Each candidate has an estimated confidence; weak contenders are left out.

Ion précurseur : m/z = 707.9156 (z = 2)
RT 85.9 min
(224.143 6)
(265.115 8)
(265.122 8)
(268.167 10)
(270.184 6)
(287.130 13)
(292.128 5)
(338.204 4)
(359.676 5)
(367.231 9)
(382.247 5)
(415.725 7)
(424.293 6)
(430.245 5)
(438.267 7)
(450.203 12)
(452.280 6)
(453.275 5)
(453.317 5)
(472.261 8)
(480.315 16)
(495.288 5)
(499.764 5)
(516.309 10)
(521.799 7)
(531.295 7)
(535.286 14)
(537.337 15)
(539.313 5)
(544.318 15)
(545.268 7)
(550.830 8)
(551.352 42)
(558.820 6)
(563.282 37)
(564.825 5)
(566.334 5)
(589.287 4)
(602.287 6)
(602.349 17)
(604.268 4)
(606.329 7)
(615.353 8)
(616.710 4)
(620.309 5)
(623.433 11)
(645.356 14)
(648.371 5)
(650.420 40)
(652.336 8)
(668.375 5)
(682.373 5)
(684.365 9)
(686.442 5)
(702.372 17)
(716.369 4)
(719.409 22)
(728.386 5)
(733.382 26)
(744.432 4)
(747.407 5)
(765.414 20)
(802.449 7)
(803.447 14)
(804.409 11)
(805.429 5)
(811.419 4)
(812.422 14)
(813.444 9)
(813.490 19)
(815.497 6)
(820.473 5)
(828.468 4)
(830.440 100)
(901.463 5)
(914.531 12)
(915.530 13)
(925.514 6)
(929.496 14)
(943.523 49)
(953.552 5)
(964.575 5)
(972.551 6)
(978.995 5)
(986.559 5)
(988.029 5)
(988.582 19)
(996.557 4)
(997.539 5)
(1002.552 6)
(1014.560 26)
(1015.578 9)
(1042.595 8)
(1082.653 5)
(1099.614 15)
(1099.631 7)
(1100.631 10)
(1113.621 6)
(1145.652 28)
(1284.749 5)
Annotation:
650.420: b7
1145.652: y11
765.414: y7
813.490: b8
602.349: y6
480.315: b5
1099.614: b11
537.337: b6
915.530: b9 isotope
914.531: b9
367.231: b4
270.184: b3
953.552: b10-H2O
747.407: y7-H2O
Best candidate: AVVPLGLYTGQLAL, very strong
Modified residues: none
Chemical formula: C67H111N15O18
Calculated monoisotopic mass: 1413.8232 Da
Precursor mass error: -4.6 ppm
Share of listed intensity explained: 20%
Cleavages seen: 8 of 13
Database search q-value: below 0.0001
Species: Homo sapiens
Observed mass: 1413.817 Da
Residues the ladder does not order: A1-V3, G10-Q11, L12-L14

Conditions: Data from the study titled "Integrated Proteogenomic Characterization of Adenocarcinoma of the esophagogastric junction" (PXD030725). Species: Homo sapiens. Conditions of this sample: material: esophagogastric junction tissue. Protease for the digest: trypsin. The instrument was autoflex.